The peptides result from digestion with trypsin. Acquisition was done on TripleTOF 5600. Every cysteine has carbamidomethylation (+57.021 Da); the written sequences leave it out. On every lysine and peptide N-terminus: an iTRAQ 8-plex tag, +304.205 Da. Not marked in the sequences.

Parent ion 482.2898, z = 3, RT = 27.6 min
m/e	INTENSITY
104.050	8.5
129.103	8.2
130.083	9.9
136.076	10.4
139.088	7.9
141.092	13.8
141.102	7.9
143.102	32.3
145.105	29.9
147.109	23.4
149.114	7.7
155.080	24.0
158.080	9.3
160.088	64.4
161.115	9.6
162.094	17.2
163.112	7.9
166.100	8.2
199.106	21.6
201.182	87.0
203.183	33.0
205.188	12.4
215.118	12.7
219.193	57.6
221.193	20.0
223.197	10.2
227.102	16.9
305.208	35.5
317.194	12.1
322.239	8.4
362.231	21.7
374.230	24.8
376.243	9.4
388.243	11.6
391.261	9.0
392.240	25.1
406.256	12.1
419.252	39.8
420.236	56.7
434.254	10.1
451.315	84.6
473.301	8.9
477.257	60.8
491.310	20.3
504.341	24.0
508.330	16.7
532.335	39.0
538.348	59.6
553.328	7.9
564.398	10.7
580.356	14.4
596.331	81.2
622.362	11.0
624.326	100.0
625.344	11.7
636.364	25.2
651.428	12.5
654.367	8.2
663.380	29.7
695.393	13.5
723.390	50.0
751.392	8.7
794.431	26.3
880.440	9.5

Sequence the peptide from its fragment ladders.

Precursor m/z 482.2898, charge 3+, neutral mass 1443.848 Da.

y fragments, read from the C-terminus, starting with one water and one proton (19.018):
y1 451.315: +432.297 = K(+304.21)
y2 538.348: +87.033 = S
y3 651.428: +113.080 = L/I
The whole peptide (MH+) lies 793.43 above the last y ion, matching a stretch of undetermined residues

b ladder as read from the N-terminus, with a proton (1.007) as the base:
b1 420.236: +419.229 = D with the terminal +304.21
b2 477.257: +57.021 = G
b3 624.326: +147.069 = F
b4 723.390: +99.064 = V
b5 794.431: +71.041 = A
From the last b ion up to MH+ less water: 632.41 = a stretch of undetermined residues

matched_peptide = DGFVALSK; calculated_mass = 1443.855 Da. The masses do not tell L from I, so that choice is not read from the ladders.

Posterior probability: 0.99
Interpreted peaks: 305.208: tag ion, 392.240: a_1, 420.236: b_1, 451.315: y_1, 477.257: b_2, 538.348: y_2, 596.331: a_3, 624.326: b_3, 651.428: y_3, 695.393: a_4, 723.390: b_4, 794.431: b_5